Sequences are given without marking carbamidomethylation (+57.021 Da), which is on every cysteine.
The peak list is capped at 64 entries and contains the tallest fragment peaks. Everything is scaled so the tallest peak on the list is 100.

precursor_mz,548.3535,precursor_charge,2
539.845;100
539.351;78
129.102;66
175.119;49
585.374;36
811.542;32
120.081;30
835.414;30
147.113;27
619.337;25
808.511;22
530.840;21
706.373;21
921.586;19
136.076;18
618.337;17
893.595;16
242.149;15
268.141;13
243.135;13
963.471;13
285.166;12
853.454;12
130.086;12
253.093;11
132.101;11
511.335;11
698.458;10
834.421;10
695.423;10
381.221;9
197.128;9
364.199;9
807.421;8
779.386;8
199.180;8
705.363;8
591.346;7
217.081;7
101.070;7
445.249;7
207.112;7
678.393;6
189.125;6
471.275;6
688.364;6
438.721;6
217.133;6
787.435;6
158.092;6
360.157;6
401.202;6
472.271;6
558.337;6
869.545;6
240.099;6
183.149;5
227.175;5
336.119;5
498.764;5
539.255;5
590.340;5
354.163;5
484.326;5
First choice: QRILPSLLR (confident, 99%)
Modified residues: none
Explained intensity: 46%
Fragment ions: a1 101.070 | y1-NH3 158.092 | y1 175.119 | internal-IL-CO 199.180 | internal-IL 227.175 | b2-NH3 268.141 | b2 285.166 | b3-NH3 381.221 | y8^2 484.326 | b4 511.335 | p-H2O^2 539.351 | p-NH3^2 539.845 | y5 585.374 | b6-NH3 678.393 | b6 695.423 | y6 698.458 | b7 808.511 | y7 811.542 | a8 893.595 | b8 921.586

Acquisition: The sample: run type: standard. Fragmentation = HCD. These are synthetic peptides, not a digest.